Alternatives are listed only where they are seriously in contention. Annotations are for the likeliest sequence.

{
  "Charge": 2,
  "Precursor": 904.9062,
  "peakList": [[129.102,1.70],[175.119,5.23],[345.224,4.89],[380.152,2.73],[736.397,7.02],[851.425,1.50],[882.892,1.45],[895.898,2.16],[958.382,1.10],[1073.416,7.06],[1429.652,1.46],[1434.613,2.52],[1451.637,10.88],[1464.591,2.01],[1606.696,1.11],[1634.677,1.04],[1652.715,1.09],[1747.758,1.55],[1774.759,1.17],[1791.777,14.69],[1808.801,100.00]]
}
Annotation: 175.119 is y(1); 345.224 is y(3); 380.152 is b(3); 736.397 is y(6); 851.425 is y(7); 895.898 is p-H2O(2+); 958.382 is b(8); 1073.416 is b(9); 1429.652 is y(12); 1464.591 is b(12); 1606.696 is a(14); 1634.677 is b(14); 1808.801 is p
Possible peptides:
1. NKDQGTYEDYVEGLR with a sodium ion in place of a proton (+21.982 Da); the site is not settled	tentative, 40%

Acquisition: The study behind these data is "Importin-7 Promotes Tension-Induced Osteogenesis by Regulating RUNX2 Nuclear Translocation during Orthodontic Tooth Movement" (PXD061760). The biological material was derived from Rattus norvegicus. Sample details: material: bone marrow mesenchymal stem cells (lysate); pull-down: anti-IPO7 antibody; extract: immunoprecipitate. The protein sample was treated with trypsin for digestion. Instrument | Q Exactive. The software merged each recognised isotope cluster into one peak at charge 1.